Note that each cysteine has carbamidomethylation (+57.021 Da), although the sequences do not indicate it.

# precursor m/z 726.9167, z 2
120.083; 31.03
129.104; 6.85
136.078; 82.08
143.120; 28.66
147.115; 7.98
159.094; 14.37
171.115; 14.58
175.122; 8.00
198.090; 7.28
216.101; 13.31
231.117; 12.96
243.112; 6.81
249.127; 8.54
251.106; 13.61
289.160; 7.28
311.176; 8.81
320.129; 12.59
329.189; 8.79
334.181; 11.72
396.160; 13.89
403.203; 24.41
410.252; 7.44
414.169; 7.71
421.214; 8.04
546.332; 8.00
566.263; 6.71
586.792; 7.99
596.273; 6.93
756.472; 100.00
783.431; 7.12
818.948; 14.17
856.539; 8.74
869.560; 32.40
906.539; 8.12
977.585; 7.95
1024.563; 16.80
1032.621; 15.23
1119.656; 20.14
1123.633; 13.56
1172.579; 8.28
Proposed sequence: GIYSYLPLAQTVK (99%)
Mods: none
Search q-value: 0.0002
Taxon: Brochothrix thermosphacta
Order not shown by the fragments: G1-I2, P7-L8, A9-V12
Peak identities: 129.104 is y1-H2O, 136.078 is immonium Y, 143.120 is a2, 147.115 is y1, 171.115 is b2, 251.106 is internal YS, 311.176 is internal QTV-H2O, 329.189 is internal QTV, 334.181 is b3, 396.160 is internal YSY-H2O, 403.203 is b4-H2O, 414.169 is internal YSY, 421.214 is b4, 546.332 is y5, 756.472 is y7, 869.560 is y8, 1032.621 is y9, 1119.656 is y10

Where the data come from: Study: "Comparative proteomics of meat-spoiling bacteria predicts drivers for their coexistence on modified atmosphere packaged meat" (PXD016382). Recorded for this sample: material: bacterial cells; medium: meat simulation medium; time: exponential growth phase. Enzyme: trypsin. Recorded with HCD fragmentation (instrument: Q Exactive HF-X).